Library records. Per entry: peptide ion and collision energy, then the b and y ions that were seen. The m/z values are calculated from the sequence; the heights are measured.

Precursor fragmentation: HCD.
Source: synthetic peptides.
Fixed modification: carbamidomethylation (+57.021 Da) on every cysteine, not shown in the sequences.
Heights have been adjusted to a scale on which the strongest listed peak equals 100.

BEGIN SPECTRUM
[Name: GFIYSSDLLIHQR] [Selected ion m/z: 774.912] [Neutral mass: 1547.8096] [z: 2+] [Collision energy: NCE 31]
175.119 (16) y(1); 205.097 (52) b(2); 303.178 (23) y(2); 318.181 (59) b(3); 390.248 (2) y(6)++;
440.236 (69) y(3); 447.761 (1) y(7)++; 481.245 (5) b(4); 491.277 (5) y(8)++; 534.793 (14) y(9)++;
553.320 (43) y(4); 568.277 (4) b(5); 616.325 (24) y(10)++; 666.405 (34) y(5); 672.867 (9) y(11)++;
746.401 (1) y(12)++; 770.336 (3) b(7); 779.489 (41) y(6); 883.420 (5) b(8); 894.516 (28) y(7);
981.548 (50) y(8); 996.504 (3) b(9); 1068.580 (100) y(9); 1231.643 (82) y(10); 1344.727 (8) y(11)
END SPECTRUM

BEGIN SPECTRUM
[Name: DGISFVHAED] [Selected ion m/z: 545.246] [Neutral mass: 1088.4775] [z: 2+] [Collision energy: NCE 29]
134.045 (5) y(1); 173.056 (8) b(2); 286.140 (21) b(3); 373.172 (5) b(4); 402.680 (2) y(7)++;
459.222 (3) y(8)++; 471.183 (28) y(4); 478.727 (1) b(9)++; 570.252 (17) y(5); 717.320 (18) y(6);
804.352 (100) y(7); 917.436 (2) y(8); 956.447 (2) b(9)
END SPECTRUM

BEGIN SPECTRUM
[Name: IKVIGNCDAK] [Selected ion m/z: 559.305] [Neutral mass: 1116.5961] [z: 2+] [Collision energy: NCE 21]
147.113 (4) y(1); 218.150 (32) y(2); 242.186 (51) b(2); 333.177 (1) y(3); 341.255 (22) b(3);
454.339 (11) b(4); 493.208 (2) y(4); 502.763 (31) y(9)++; 511.360 (2) b(5); 607.250 (3) y(5);
664.272 (36) y(6); 777.356 (49) y(7); 876.424 (100) y(8); 900.461 (30) b(8); 971.498 (5) b(9)
END SPECTRUM

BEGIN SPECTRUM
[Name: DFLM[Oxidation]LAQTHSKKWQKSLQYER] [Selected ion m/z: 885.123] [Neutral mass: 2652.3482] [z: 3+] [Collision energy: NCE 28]
175.119 (20) y(1); 263.103 (50) b(2); 376.187 (40) b(3); 523.222 (40) b(4); 619.320 (10) y(9)++;
683.367 (10) y(10)++; 790.931 (20) y(12)++; 795.400 (30) y(6); 801.909 (10) b(13)++; 859.460 (30) y(13)++;
865.938 (10) b(14)++; 909.984 (40) y(14)++; 923.495 (20) y(7); 929.985 (20) b(15)++; 974.013 (40) y(15)++;
1009.532 (100) y(16)++; 1051.553 (20) y(8); 1066.074 (70) y(17)++; 1139.592 (30) y(18)++; 1237.632 (10) y(9)
END SPECTRUM

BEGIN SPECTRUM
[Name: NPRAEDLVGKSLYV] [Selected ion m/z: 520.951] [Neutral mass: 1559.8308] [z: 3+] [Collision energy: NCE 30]
118.086 (44) y(1); 281.150 (22) y(2); 284.646 (2) b(5)++; 342.159 (23) b(6)++; 383.229 (4) y(7)++;
398.701 (10) b(7)++; 439.241 (3) b(4); 568.284 (9) b(5); 584.309 (10) b(11)++; 609.361 (6) y(5);
640.852 (19) b(12)++; 666.382 (83) y(6); 683.311 (100) b(6); 722.383 (6) b(13)++; 723.901 (9) y(13)++;
765.451 (25) y(7); 796.395 (92) b(7); 895.463 (30) b(8); 952.485 (12) b(9)
END SPECTRUM

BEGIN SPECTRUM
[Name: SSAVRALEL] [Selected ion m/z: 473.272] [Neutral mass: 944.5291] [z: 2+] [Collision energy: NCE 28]
132.102 (57) y(1); 175.071 (34) b(2); 246.108 (9) b(3); 261.145 (7) y(2); 286.661 (4) b(6)++;
343.203 (2) b(7)++; 345.177 (3) b(4); 386.240 (1) y(7)++; 407.725 (5) b(8)++; 501.278 (10) b(5);
572.315 (16) b(6); 601.367 (28) y(5); 685.399 (68) b(7); 700.435 (40) y(6); 771.472 (100) y(7);
814.442 (91) b(8); 858.504 (13) y(8)
END SPECTRUM